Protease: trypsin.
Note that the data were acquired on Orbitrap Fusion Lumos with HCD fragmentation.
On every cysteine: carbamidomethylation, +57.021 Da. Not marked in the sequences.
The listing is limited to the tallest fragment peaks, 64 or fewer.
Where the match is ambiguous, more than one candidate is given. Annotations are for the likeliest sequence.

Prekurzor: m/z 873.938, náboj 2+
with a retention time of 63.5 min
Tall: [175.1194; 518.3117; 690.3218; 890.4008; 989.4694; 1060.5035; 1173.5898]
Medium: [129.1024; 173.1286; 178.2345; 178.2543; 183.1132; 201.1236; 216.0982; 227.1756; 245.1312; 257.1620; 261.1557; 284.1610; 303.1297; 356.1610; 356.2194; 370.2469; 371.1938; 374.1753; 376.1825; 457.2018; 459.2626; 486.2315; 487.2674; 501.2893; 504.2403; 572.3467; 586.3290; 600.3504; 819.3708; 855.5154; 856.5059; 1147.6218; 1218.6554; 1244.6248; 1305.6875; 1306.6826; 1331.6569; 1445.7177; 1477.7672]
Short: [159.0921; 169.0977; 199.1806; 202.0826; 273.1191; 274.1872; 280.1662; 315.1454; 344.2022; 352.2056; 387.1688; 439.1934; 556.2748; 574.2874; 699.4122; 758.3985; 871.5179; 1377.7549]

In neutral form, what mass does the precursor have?
1745.861 Da, obtained as 2 × (m/z − 1.00728).

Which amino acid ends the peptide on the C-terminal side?
K (lysine).

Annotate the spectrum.
| m/z | ion |
|---|---|
| 261.16 | y2 |
| 376.18 | y3 |
| 504.24 | y4 |
| 690.32 | y5 |
| 819.37 | y6 |
| 890.40 | y7 |
| 989.47 | y8 |
| 1060.50 | y9 |
| 1173.59 | y10 |
| 1244.62 | y11 |
| 1331.66 | y12 |
| 1445.72 | y13 |
| 201.12 | b2 |
| 574.29 | b6 |
| 758.40 | b8 |
| 129.10 | y1-H2O |
| 486.23 | y4-H2O |
| 183.11 | b2-H2O |
| 284.16 | b3-H2O |
| 556.27 | b6-H2O |
| 173.13 | a2 |
| 202.08 | internal NS |
| 216.10 | internal TN |
| 273.12 | internal NSA |
| 303.13 | internal TNS |
| 315.15 | internal WQ |
| 371.19 | internal AVAE |
| 387.17 | internal AEW |
| 159.09 | immonium W |

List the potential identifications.
VTTNSALAVAEWQDNK (confidence 99%)

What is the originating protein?
Elongation factor G (Moth_1142, Q2RJD3), residues 60 to 75; the same sequence is also encoded elsewhere (other genes: 1).

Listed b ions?
b2, b6 and b8.

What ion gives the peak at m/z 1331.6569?
What appears at m/z 1331.6569 is y12, namely the last 12 residues (SALAVAEWQDNK), charge 1+.